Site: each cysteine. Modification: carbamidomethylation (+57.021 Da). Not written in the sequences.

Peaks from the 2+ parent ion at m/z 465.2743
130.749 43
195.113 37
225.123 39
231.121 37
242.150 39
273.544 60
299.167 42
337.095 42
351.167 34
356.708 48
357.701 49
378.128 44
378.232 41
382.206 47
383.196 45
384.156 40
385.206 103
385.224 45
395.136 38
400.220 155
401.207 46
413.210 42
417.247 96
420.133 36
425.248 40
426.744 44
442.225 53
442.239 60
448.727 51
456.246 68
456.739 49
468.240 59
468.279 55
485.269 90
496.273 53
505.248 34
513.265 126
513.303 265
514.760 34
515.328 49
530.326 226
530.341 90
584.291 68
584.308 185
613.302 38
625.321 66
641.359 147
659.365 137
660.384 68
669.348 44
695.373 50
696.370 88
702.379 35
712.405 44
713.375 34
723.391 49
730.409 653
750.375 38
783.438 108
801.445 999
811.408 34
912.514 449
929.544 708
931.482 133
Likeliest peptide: KAAEIQAAK - 0.99
Modifications: none | Elemental formula: C40H72N12O13 | Theoretical neutral mass: 928.5342 Da | Intensity explained: 58% | Backbone bonds with an ion: 8 of 8 | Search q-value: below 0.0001 | Source protein: 4-hydroxy-3-methylbut-2-en-1-yl diphosphate synthase (flavodoxin) (ispG, Q9A9W0) | Species: Caulobacter vibrioides | Neutral mass: 928.534 Da | Residues the ladder does not order: none
Peak assignments:
417.247 y4
530.326 y5
659.365 y6
730.409 y7
801.445 y8
400.220 b4
513.303 b5
641.359 b6
712.405 b7
356.708 b7(2+)
783.438 b8
713.375 y7-17
382.206 b4-18
383.196 b4-17
496.273 b5-17
695.373 b7-17
929.544 precursor
242.150 int. IQ
385.206 int. AAEI

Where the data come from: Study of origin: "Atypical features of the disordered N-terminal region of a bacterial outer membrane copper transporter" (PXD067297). Organism(s): Caulobacter vibrioides NA1000. Sample details: strain: NA1000; medium: PYE. The protease here was trypsin. The instrument in this experiment was timsTOF Pro.